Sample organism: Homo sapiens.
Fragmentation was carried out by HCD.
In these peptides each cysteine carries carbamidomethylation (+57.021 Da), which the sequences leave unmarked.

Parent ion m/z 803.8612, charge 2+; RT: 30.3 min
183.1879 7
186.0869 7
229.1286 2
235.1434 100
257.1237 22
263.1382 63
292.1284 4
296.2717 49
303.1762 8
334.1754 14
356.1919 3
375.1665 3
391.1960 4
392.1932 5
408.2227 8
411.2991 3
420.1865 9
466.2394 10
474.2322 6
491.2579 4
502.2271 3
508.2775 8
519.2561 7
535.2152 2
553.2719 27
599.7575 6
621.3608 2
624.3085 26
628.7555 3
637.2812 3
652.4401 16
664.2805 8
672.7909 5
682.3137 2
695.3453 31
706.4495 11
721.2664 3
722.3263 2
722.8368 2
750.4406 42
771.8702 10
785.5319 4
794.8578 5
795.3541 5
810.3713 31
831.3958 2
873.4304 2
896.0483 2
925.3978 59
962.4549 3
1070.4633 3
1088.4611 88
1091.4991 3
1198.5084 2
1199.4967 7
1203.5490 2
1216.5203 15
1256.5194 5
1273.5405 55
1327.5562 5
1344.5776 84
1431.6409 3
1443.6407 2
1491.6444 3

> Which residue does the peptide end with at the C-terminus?
Arginine (R)

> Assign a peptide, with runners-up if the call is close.
YVAGQYDDAASYQR (confident, 99%)

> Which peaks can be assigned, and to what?
235.1434 [a2], 1088.4611 [y9], 1344.5776 [y12], 263.1382 [b2], 925.3978 [y8], 1273.5405 [y11], 810.3713 [y7], 695.3453 [y6], 553.2719 [y4], 624.3085 [y5], 257.1237 [AGQ internal], 1216.5203 [y10], 334.1754 [b3], 466.2394 [y3], 420.1865 [AGQY internal], 303.1762 [y2], 664.2805 [y12-NH3++], 186.0869 [GQ internal], 519.2561 [b5], 1199.4967 [y10-NH3], 599.7575 [y10-H2O++], 1327.5562 [y12-NH3], 795.3541 [prec-H2O++ iso1], 672.7909 [y12++], 794.8578 [prec-H2O++], 1256.5194 [y11-NH3], 391.1960 [b4], 292.1284 [QY internal], 491.2579 [a5], 502.2271 [b5-NH3], 628.7555 [y11-NH3++], 356.1919 [VAGQ internal], 1198.5084 [y10-H2O], 682.3137 [b6], 722.3263 [y13++], 1443.6407 [y13]

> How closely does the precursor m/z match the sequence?
Against the calculated m/z of 803.8603, the error is +1.2 ppm.

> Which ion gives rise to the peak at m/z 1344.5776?
The ion observed at m/z 1344.5776 is y12. It represents the last 12 residues (AGQYDDAASYQR), charge 1+.

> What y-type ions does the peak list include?
y2, y3, y4, y5, y6, y7, y8, y9, y10, y11, y12 and y13.